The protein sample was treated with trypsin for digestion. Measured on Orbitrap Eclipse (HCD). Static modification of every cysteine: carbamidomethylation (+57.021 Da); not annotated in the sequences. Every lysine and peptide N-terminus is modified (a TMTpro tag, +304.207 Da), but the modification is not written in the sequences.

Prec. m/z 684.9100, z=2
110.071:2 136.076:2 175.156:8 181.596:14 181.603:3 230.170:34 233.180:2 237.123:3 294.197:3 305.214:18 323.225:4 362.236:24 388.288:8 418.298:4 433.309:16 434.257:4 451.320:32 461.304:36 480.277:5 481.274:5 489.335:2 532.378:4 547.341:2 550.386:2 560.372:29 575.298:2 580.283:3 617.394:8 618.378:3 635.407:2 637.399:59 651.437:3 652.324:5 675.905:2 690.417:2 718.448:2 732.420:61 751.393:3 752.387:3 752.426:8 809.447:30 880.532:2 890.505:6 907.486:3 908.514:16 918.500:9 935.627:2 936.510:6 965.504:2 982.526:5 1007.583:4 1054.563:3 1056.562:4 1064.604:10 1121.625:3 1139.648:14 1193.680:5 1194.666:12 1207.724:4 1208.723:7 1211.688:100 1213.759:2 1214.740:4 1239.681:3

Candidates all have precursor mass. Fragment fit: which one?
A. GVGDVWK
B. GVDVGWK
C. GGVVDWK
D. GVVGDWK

Answer: D
b and y ions matched in the spectrum: 8 for A, 8 for B, 8 for C and 12 for D.

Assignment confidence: almost certain
Identified fragments:
* 451.32 = y1
* 637.40 = y2
* 752.43 = y3
* 809.45 = y4
* 908.51 = y5
* 1007.58 = y6
* 362.24 = b1
* 461.30 = b2
* 560.37 = b3
* 617.39 = b4
* 732.42 = b5
* 918.50 = b6
* 890.51 = y5-18
* 433.31 = a2
* 532.38 = a3
* 675.91 = prec-18^2
* 305.21 = whole tag